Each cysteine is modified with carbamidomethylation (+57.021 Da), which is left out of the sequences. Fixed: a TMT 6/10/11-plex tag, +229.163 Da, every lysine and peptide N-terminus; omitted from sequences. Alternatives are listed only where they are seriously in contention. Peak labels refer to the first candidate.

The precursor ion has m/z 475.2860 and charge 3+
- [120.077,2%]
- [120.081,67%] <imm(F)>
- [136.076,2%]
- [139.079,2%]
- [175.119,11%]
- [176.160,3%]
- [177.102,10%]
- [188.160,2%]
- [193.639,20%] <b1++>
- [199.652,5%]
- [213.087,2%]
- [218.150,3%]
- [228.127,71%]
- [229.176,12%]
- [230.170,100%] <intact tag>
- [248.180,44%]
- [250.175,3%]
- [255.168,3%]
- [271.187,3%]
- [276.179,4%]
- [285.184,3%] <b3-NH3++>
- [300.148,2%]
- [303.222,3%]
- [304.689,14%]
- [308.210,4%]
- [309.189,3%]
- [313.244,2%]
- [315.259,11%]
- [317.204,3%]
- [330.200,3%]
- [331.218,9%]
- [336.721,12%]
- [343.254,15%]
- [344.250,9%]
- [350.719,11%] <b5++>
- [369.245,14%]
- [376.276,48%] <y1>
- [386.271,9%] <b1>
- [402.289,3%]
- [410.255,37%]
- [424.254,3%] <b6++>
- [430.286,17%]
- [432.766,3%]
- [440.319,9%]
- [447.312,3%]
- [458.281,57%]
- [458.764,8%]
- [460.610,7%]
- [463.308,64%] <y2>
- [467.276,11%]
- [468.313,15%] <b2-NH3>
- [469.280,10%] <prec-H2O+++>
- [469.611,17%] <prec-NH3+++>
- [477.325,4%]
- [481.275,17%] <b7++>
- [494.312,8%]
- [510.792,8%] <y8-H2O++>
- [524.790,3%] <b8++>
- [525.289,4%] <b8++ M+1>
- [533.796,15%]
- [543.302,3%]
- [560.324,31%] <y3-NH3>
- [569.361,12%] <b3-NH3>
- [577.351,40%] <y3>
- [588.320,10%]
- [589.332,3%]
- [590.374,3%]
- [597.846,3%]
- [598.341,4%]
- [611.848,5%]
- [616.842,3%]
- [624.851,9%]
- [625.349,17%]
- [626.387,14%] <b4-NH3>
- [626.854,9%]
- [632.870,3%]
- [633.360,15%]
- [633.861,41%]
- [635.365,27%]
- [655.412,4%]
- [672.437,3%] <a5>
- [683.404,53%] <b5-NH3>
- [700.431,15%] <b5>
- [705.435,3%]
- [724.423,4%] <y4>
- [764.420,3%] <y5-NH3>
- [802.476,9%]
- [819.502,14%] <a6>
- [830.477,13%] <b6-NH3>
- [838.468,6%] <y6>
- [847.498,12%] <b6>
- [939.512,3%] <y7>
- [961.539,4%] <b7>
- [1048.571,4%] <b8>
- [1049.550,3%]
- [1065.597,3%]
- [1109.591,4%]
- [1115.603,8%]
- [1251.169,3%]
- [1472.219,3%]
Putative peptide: RVTGGFNSK (confidence 99%)
Calculated monoisotopic mass: 1422.8349 Da; Precursor mass error: +0.9 ppm; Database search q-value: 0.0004; Protein match: Pseudouridylate synthase 1 homolog (PUS1, Q9Y606)

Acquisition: The sample derives from Homo sapiens. The sample: material: lung tissue; clinical group: never-smoker lung adenocarcinoma without EGFR or ALK alteration; extract: tryptic peptides, high-pH reversed-phase fraction, global proteome; fraction: 13. Digestion of the proteins employed trypsin. The peptide ions were fragmented by HCD; the mass spectrometer was Q Exactive.